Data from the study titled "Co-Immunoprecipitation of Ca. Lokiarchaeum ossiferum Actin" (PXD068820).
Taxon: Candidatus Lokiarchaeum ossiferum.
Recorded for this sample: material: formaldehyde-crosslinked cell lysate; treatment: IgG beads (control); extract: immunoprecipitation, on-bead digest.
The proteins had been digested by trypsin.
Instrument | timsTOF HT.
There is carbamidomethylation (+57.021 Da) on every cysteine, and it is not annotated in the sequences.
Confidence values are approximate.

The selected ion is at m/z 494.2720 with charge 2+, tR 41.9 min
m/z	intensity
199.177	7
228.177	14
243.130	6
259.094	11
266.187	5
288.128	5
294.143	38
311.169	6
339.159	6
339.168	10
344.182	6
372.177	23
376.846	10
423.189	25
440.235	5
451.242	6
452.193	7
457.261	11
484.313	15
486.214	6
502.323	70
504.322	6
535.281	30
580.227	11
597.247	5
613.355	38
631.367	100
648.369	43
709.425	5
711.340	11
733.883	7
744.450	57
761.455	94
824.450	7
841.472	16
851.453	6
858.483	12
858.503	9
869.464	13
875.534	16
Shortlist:
* ENLEEILK, high
Monoisotopic mass: 986.5284 Da
Error: +1.0 ppm
Share of listed intensity explained: 47%
Backbone bonds with an ion: 4 of 7
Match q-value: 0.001
Protein's organism: Candidatus Lokiarchaeum
Observed mass: 986.529 Da
Labelled peaks:
259.09,internal EE
339.17,b3-H2O
372.18,internal LEE
484.31,y4-H2O
486.21,b4
502.32,y4
597.25,b5-H2O
613.36,y5-H2O
631.37,y5
744.45,y6
841.47,y7-NH3
858.48,y7